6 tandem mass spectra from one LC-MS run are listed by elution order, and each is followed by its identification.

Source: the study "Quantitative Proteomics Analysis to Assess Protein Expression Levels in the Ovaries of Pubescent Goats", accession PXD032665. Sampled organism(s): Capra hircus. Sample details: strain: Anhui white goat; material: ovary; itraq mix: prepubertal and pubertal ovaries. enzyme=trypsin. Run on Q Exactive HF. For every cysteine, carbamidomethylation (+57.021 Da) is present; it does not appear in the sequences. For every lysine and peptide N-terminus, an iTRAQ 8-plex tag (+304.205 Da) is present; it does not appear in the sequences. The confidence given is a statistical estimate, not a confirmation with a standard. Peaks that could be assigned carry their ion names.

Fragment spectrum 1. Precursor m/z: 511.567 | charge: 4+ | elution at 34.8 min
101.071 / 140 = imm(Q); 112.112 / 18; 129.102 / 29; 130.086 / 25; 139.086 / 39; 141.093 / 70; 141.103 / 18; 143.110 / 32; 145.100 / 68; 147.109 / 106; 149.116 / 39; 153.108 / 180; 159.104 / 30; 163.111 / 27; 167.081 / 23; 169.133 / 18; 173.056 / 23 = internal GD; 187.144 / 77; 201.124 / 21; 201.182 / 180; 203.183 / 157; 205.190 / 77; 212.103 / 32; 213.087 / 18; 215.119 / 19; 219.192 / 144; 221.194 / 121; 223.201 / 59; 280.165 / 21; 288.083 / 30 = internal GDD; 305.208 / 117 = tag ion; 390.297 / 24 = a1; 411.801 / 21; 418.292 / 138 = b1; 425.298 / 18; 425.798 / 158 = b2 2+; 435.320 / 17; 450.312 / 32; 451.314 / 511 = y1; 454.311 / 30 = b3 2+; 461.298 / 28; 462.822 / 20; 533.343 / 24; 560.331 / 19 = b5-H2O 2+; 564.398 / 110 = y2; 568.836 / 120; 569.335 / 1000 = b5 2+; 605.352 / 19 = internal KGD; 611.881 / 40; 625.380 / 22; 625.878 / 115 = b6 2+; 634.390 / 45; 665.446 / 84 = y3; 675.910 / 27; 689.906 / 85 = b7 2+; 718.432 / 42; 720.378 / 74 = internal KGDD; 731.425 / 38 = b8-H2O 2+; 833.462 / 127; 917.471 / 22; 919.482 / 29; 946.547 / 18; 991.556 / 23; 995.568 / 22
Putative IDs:
1) LKGDDLQTIK: very strong
Cleavages seen: 8 of 9
Order not fixed by the main ion series: none

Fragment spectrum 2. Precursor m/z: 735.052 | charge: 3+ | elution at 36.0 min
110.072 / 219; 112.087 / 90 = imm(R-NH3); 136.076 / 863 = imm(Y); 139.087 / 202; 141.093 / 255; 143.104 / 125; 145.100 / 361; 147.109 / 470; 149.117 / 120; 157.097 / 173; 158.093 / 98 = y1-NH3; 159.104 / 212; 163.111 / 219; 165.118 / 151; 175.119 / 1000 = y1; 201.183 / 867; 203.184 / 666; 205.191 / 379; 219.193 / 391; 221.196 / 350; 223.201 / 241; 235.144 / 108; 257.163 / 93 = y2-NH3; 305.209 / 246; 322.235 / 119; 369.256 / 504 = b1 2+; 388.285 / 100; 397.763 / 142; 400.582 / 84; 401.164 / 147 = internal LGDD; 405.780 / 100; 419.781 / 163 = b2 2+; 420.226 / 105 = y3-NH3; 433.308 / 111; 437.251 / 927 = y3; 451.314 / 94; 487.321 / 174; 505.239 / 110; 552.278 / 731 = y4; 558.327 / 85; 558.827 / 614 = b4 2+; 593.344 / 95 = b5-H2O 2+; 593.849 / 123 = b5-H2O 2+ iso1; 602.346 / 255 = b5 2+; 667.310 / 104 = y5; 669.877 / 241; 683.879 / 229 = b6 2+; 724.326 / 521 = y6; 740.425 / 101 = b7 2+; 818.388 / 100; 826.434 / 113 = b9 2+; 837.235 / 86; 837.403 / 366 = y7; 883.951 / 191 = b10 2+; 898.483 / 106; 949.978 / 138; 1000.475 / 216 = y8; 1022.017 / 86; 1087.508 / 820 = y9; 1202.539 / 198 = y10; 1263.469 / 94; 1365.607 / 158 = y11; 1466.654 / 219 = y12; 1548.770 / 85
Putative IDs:
1) KTYDSYLGDDYVR: very strong
Cleavages seen: 11 of 12
Order not fixed by the main ion series: Y11-V12

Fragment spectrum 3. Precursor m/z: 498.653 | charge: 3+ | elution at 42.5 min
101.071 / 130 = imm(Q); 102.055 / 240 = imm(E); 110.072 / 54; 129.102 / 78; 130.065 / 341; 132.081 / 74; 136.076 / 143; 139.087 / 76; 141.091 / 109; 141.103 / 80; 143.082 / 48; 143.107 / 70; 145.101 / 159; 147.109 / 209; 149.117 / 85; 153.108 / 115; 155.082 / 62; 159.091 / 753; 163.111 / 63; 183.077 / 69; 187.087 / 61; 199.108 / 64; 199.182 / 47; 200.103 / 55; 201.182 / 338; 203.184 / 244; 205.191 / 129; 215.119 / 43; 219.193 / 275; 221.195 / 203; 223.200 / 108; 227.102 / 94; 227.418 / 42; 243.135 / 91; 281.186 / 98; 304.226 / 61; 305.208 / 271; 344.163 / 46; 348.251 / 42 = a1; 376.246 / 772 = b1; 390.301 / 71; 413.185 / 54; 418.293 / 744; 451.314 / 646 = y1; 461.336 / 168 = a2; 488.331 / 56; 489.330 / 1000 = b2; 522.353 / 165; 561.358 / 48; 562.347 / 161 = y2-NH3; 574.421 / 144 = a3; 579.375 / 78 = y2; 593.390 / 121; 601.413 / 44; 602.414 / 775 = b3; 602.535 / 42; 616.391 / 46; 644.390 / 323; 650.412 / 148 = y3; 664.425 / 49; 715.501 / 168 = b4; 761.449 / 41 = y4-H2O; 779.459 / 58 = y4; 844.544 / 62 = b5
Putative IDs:
1) ALLLEAQK: very strong
Cleavages seen: 7 of 7
Order not fixed by the main ion series: none

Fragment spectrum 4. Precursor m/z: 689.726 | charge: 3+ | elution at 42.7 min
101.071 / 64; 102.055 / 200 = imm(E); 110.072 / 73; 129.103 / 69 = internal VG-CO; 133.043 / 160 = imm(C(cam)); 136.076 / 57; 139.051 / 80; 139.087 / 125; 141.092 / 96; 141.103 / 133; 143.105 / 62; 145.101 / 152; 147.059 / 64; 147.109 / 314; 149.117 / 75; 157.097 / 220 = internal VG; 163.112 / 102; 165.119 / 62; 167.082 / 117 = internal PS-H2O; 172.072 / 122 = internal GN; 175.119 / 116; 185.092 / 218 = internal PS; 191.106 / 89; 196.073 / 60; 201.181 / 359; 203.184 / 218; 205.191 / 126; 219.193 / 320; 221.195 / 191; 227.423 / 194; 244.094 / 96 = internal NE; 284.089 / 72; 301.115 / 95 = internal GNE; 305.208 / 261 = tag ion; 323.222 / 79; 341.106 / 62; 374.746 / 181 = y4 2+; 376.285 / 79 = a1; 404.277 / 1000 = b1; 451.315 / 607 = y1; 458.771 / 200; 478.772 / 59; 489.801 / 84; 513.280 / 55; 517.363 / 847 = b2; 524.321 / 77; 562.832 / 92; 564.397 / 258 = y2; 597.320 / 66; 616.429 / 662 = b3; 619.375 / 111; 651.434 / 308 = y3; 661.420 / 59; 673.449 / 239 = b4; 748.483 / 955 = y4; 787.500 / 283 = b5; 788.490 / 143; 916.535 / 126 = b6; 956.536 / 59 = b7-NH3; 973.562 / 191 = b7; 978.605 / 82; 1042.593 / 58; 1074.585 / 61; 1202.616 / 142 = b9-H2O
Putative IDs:
1) VLVGNEGCSVPSLK: very strong
Cleavages seen: 11 of 13
Order not fixed by the main ion series: C8-V10

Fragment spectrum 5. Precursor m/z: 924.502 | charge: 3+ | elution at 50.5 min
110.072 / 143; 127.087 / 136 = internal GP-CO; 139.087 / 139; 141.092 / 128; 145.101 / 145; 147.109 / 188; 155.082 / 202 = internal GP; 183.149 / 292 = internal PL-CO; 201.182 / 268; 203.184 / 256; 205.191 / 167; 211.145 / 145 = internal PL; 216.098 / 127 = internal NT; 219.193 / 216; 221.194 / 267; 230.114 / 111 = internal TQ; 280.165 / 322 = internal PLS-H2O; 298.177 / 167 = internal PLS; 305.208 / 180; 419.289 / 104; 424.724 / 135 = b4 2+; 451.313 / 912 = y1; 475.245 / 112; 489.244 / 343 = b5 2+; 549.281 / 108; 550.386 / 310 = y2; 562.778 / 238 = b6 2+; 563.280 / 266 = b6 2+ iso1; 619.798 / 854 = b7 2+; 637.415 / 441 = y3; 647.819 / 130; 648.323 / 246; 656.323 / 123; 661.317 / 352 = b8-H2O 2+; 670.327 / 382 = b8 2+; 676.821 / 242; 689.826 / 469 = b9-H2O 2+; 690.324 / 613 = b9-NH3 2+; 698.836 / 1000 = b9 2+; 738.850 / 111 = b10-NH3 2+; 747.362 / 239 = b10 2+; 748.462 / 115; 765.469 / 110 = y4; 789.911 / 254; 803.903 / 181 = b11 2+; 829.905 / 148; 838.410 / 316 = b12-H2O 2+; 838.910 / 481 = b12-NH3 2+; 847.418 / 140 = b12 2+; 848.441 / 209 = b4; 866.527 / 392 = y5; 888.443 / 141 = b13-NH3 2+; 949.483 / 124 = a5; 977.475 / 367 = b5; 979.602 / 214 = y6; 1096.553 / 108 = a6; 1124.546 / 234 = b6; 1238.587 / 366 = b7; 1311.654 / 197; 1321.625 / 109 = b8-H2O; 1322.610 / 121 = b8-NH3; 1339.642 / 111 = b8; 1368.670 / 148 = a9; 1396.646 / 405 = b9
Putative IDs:
1) REEEEFNTGPLSVLTQSVK: very strong
Cleavages seen: 15 of 18
Protein: Small nuclear ribonucleoprotein Sm D2 (SNRPD2, A0A8C2S1J6)
Taxon: Capra hircus
Order not fixed by the main ion series: R1-E4

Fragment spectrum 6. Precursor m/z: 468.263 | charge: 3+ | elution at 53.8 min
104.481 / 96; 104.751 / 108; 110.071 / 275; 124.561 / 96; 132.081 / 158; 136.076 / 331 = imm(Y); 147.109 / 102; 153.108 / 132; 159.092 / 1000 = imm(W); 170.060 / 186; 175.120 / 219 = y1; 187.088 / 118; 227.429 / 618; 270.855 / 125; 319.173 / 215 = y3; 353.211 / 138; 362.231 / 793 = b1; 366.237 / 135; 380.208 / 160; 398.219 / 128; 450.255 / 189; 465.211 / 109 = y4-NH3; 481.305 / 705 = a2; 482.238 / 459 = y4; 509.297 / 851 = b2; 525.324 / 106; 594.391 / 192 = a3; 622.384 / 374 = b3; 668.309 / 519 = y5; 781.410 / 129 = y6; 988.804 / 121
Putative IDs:
1) GFLLWYSGR: very strong
Cleavages seen: 7 of 8
Protein: Procollagen C-endopeptidase enhancer (PCOLCE, A0A8C2Y0C4)
Taxon: Capra hircus
Order not fixed by the main ion series: S7-G8